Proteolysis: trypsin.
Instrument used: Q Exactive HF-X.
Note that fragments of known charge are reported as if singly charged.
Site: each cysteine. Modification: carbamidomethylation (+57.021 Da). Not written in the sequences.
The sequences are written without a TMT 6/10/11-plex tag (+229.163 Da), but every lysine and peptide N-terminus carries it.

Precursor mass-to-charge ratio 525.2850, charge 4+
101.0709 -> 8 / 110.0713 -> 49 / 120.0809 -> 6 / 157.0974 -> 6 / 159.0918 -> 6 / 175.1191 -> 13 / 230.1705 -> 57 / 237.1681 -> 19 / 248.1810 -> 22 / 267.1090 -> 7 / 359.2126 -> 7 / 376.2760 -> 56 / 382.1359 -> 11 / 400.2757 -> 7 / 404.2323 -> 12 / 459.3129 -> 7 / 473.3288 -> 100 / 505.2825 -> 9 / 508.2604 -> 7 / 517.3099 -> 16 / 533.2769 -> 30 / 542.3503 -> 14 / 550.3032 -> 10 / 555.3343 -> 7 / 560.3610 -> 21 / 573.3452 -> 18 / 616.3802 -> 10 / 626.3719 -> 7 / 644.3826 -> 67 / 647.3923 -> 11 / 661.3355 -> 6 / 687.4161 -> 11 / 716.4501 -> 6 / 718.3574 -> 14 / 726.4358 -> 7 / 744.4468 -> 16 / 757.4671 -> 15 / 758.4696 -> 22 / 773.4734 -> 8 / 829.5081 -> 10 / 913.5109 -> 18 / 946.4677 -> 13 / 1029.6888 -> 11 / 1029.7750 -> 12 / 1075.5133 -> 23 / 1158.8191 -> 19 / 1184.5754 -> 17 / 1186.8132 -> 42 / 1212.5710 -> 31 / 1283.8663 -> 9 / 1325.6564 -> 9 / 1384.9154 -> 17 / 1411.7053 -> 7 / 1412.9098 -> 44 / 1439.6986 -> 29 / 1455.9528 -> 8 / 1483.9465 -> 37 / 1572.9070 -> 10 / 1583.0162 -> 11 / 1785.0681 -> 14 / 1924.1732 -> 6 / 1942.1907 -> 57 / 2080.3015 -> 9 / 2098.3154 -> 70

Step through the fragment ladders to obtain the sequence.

Precursor (4+) at m/z 525.2850: neutral mass 2097.111 Da.

y series, C-terminal end first, starting from the mass of water plus a proton (19.018):
y1 376.2760: +357.2582 = K(+229.16)
y2 473.3288: +97.0528 = P
y3 560.3610: +87.0322 = S
y5 773.4734: +213.1124 = possibly G + R, or N + V
What remains between the final y ion and the whole peptide (MH+)? 1324.64 = a stretch of undetermined residues

b ions, from the N-terminus, starting at a proton (1.007):
b2 404.2323: +403.2250 = tentatively S + S, after taking off the terminal +229.16
b3 533.2769: +129.0446 = E
b4 661.3355: +128.0586 = Q
b5 718.3574: +57.0219 = G
b7 946.4677: +228.1103 = possibly D + L/I, or E + V, or M + P
b8 1075.5133: +129.0456 = E
b9 1212.5710: +137.0577 = H
b10 1325.6564: +113.0854 = L/I
b11 1439.6986: +114.0422 = N

b 1439.6986 plus y 560.3610 differs from the neutral mass plus two protons by 99.07 = V

The steps fix <gap 403.2250>EQG<gap 228.1103>EHLNVSPK, where a mass stands for residues that they leave open. I and L are not distinguished.

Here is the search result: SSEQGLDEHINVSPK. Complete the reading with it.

Gap 403.2250 -> [+229.1629]-SS (403.227)
Gap 228.1103 -> LD (228.111)
The peptide's calculated mass is 2097.111 Da.

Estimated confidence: near certain
Peak identities: y1 at 376.28 | y2 at 473.33 | y2^2 at 237.17 | y3 at 560.36 | y5 at 773.47 | b2 at 404.23 | b3 at 533.28 | b4 at 661.34 | b5 at 718.36 | b7 at 946.47 | b8 at 1075.51 | b9 at 1212.57 | b10 at 1325.66 | b11 at 1439.70 | y3-H2O at 542.35 | a3 at 505.28 | a9 at 1184.58 | a11 at 1411.71 | int. DEH at 382.14 | imm. Q at 101.07 | imm. H at 110.07 | tag ion at 230.17